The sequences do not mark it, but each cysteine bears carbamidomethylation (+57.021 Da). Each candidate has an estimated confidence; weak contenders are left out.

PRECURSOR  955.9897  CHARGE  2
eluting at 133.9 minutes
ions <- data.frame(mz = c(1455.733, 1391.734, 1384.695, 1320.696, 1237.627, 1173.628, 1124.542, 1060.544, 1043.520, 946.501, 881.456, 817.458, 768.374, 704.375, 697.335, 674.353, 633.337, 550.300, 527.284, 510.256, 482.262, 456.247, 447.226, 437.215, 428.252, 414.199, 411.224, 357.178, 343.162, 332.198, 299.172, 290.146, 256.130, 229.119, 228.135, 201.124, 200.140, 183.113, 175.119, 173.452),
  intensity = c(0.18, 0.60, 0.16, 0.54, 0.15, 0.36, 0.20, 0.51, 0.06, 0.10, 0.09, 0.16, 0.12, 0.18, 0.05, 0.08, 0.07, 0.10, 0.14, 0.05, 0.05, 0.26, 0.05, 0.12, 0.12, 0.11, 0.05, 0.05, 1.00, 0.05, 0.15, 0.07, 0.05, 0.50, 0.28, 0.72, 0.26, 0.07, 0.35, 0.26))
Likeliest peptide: DINIAFINELAM[Oxidation]IFDR
ID confidence: almost certain
Alternative assignments: none
PTMs: oxidation on M12 | Precursor mass error: +2.1 ppm | Share of listed intensity explained: 92% | Bond coverage: 13 of 15 | From protein: Nucleotide sugar dehydrogenase (wbtE, D5RFH2) | Location: 215-230 | Precursor neutral mass: 1909.965 Da | Order not shown by the fragments: D1-I2, N8-E9
Labelled peaks: b3 343.162; a2 201.124; y12-CH4SO 1391.734; y11-CH4SO 1320.696; y9-CH4SO 1060.544; b2 229.119; y10-CH4SO 1173.628; y1 175.119; internal IN 228.135; b4 456.247; internal IN-CO 200.140; y9 1124.542; y12 1455.733; y6-CH4SO 704.375; y11 1384.695; y7-CH4SO 817.458; internal NIA 299.172; y10 1237.627; b5 527.284; y3 437.215; y6 768.374; a4 428.252; y4 550.300; y8-CH4SO 946.501; y7 881.456; b6 674.353; y2 290.146; y5-CH4SO 633.337; b5-NH3 510.256; internal INE 357.178; internal IAF 332.198; y5 697.335

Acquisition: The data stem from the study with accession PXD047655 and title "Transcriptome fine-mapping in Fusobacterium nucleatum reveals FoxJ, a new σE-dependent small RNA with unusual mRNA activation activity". The analysed material came from Fusobacterium nucleatum subsp. nucleatum ATCC 23726. Experimental condition: strain: ATCC 23726; material: cells; genome: NZ_CP028109.1. The peptides come from proteins digested with trypsin. The fragmentation method was HCD, and the measurements were made on Orbitrap Fusion.